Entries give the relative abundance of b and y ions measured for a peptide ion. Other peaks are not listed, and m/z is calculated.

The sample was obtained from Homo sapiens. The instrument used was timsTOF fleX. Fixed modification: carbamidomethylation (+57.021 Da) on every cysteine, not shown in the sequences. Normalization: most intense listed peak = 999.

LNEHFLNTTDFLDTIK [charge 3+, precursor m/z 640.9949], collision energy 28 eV
434.719|858 b7^2
476.271|195 y4
476.753|699 y8^2
485.243|486 b8^2
527.277|212 y9^2
535.767|513 b9^2
584.298|734 y10^2
589.356|380 y5
593.280|831 b10^2
641.304|858 b5
736.424|699 y6
754.388|433 b6
782.904|734 y13^2
831.394|310 b14^2
851.451|530 y7
868.431|521 b7
904.447|548 y15^2
952.499|354 y8
969.479|557 b8
1053.546|999 y9
1167.589|592 y10
1185.553|212 b10

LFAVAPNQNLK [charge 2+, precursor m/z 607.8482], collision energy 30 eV
261.160|215 b2
332.197|176 b3
431.265|58 b4
502.298|76 y4
502.302|288 b5
616.341|58 y5
713.394|947 y6
713.398|999 b7
784.431|848 y7
841.457|176 b8
883.500|515 y8
954.537|481 y9
955.500|88 b9
1101.605|33 y10

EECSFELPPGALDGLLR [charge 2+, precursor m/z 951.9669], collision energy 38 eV
419.123|999 b3
782.266|140 b6
895.350|156 b7
911.531|812 y9
1008.584|484 y10
1250.710|656 y12

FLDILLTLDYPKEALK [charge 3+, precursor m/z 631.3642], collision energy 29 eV
482.261|398 y8^2
589.327|941 y10^2
645.869|378 y11^2
685.424|204 y6
702.411|301 y12^2
758.953|514 y13^2
816.466|999 y14^2
816.487|621 b7
816.948|446 b14^2
848.488|233 y7
873.008|340 y15^2
873.490|97 b15^2
963.515|145 y8
1044.598|97 b9
1076.599|116 y9
1177.646|97 y10
1290.730|388 y11

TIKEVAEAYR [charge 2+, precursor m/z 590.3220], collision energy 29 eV
409.219|370 y3
472.277|703 b4
571.345|102 b5
609.299|389 y5
708.367|999 y6
837.410|453 y7
965.505|546 y8

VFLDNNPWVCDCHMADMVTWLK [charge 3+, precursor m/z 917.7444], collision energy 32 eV
247.144|680 b2
360.228|329 b3
475.255|856 b4
589.298|999 b5
616.302|99 y10^2
703.341|582 b6
753.831|505 y12^2
777.433|209 y6
800.394|944 b7
833.846|736 y13^2
976.420|845 y15^2
986.473|560 b8
1024.946|944 y16^2
1081.968|626 y17^2
1085.542|121 b9
1094.537|428 y9
1138.989|516 y18^2
1196.503|911 y19^2
1253.045|571 y20^2

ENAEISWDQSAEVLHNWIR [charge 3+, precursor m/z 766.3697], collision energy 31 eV
444.173|364 b4
533.793|428 y8^2
557.257|150 b5
588.325|385 y4
644.289|314 b6
725.384|435 y5
734.371|385 y12^2
827.410|500 y13^2
838.468|243 y6
870.926|999 y14^2
927.468|671 y15^2
1027.508|428 y17^2

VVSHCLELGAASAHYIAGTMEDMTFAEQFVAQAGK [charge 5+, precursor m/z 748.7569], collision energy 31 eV
474.267|500 y5
573.336|779 y6
583.266|609 b5
720.404|658 y7
825.392|256 b7
848.462|804 y8
854.927|573 b16^2
918.957|341 b18^2
938.476|158 b8
977.505|512 y9
1035.001|999 b20^2
1048.542|329 y10

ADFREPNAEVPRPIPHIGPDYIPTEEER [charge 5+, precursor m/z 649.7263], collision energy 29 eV
304.162|566 y2
380.677|999 y6^2
562.247|486 y4
619.283|327 b5
663.294|469 y5
760.347|964 y6
796.913|619 b14^2
826.899|398 y14^2
830.379|416 b7
901.416|380 b8
970.510|371 b17^2
999.021|469 b18^2
1010.018|80 y17^2
1036.495|283 y8
1248.574|248 y10

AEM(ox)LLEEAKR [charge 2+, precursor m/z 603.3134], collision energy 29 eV
461.206|974 b4
503.294|746 y4
574.291|531 b5
632.336|303 y5
745.420|911 y6
832.376|569 b7
858.504|303 y7
903.413|367 b8
1005.540|999 y8